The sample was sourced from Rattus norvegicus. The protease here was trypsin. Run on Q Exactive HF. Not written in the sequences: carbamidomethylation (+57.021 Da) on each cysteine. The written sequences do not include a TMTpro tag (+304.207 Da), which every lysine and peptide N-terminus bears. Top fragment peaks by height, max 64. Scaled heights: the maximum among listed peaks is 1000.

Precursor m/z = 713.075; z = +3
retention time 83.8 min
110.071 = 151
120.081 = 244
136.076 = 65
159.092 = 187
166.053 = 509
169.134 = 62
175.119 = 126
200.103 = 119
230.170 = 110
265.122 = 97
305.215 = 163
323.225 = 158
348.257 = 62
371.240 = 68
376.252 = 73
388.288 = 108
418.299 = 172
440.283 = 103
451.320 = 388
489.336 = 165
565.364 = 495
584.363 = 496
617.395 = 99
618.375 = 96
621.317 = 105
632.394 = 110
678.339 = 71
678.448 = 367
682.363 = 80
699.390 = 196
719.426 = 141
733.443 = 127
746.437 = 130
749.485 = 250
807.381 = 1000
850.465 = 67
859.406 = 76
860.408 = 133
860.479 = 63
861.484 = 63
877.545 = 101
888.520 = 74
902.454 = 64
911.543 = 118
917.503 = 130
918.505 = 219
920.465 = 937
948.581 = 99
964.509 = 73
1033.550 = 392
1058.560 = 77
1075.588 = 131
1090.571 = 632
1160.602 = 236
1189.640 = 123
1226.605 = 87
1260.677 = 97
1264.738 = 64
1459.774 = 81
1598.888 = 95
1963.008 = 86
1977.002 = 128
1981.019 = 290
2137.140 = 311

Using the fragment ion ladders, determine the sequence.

Precursor record: m/z 713.075 | charge 3+ | neutral mass 2136.203 Da.

y series, reading in from the C-terminus, initial value water plus a proton (19.018):
y1 451.320: +432.302 = K(+304.21)
y2 565.364: +114.044 = N
y3 678.448: +113.084 = L/I
y4 749.485: +71.037 = A
y5 877.545: +128.060 = Q
y6 948.581: +71.036 = A
From the last y ion to the intact peptide (MH+): 1188.63 = a gap (residues unknown)

b ions in order from the N-terminus, measured from a proton (1.007):
b? 621.317: +620.310 = a gap (residues unknown)
b? 678.339: +57.022 = G
b? 807.381: +129.042 = E
b? 920.465: +113.084 = L/I
b? 1033.550: +113.085 = L/I
b? 1090.571: +57.021 = G
b? 1189.640: +99.069 = V
b? 1260.677: +71.037 = A
b? 1459.774: +199.097 = a gap (could be A + Q, in either order)
Remainder from the last b ion to MH+ minus water: 659.43 = a gap (residues unknown)

Together the steps give {620.310}GELLGVAQALNK, with each open stretch written as its mass. Each L may be isoleucine.

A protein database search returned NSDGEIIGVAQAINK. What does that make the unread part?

The gap of 620.310 is [TMTpro]-NSD, calculated 620.309.
The whole peptide comes to 2136.204 Da, against 2136.203 measured.

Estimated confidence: firm
Annotated peaks: 451.320 -> y1; 565.364 -> y2; 678.448 -> y3; 749.485 -> y4; 877.545 -> y5; 948.581 -> y6; 621.317 -> b3; 678.339 -> b4; 807.381 -> b5; 920.465 -> b6; 1033.550 -> b7; 1090.571 -> b8; 1189.640 -> b9; 1260.677 -> b10; 1459.774 -> b12; 902.454 -> b6-H2O; 200.103 -> internal-AQ; 305.215 -> intact tag